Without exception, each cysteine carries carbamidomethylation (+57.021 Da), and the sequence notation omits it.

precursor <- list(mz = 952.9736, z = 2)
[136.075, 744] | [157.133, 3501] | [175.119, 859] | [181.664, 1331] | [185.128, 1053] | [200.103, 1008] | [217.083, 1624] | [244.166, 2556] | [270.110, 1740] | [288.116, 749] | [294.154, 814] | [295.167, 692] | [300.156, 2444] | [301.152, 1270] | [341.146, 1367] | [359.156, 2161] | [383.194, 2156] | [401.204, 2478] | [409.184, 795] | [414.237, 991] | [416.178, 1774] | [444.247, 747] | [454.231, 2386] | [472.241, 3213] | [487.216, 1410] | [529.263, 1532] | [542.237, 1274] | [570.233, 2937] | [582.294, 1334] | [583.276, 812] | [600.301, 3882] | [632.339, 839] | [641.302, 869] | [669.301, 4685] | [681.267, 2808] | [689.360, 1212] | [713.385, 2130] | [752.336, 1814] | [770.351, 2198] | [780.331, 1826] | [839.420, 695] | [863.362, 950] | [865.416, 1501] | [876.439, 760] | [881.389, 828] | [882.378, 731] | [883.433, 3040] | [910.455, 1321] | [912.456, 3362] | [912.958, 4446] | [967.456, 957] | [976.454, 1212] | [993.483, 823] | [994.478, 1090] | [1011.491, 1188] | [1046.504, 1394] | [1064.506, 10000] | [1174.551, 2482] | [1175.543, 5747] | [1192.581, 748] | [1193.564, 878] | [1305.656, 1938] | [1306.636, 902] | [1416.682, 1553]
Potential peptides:
- AIDTAQIQPYDGHVTLY (prob. 99%)
Mods: none; Formula: C86H129N21O28; Monoisotopic mass: 1903.9316 Da; Share of listed intensity explained: 59%; Cleavages seen: 11 of 16; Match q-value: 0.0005; Protein: Polyketide synthase Pks13 (pks13, I6X8D2); Location: 1642-1658; Taxon: Mycobacterium tuberculosis; Cleavage: one end was not made by the enzyme; Order not shown by the fragments: A1-I2, Y10-D11, H13-T15, L16-Y17
Explained peaks: 136.075 imm(Y); 157.133 a2+; 185.128 b2+; 200.103 int AQ; 217.083 int DT; 294.154 int GHV; 295.167 y2+; 300.156 b3+; 301.152 int TAQ; 383.194 b4-H2O+; 401.204 b4+; 409.184 int DGHV; 414.237 int TAQI; 416.178 int DTAQ; 444.247 a5+; 454.231 b5-H2O+; 472.241 b5+; 570.233 int PYDGH; 582.294 b6-H2O+; 583.276 b6-NH3+; 600.301 b6+; 632.339 y5+; 669.301 int PYDGHV; 689.360 y6+; 713.385 b7+; 967.456 y8+; 1046.504 y9-H2O+; 1064.506 y9+; 1174.551 y10-H2O+; 1175.543 y10-NH3+; 1305.656 y11+; 1416.682 y12-NH3+

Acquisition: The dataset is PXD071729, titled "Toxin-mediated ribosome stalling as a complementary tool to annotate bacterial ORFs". The sample material stems from Mycobacterium tuberculosis H37Rv. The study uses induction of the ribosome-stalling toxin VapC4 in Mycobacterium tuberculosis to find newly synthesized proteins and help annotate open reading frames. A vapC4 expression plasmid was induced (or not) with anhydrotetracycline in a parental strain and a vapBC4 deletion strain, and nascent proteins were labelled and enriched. Enzyme: trypsin. The spectra were recorded on Orbitrap Eclipse.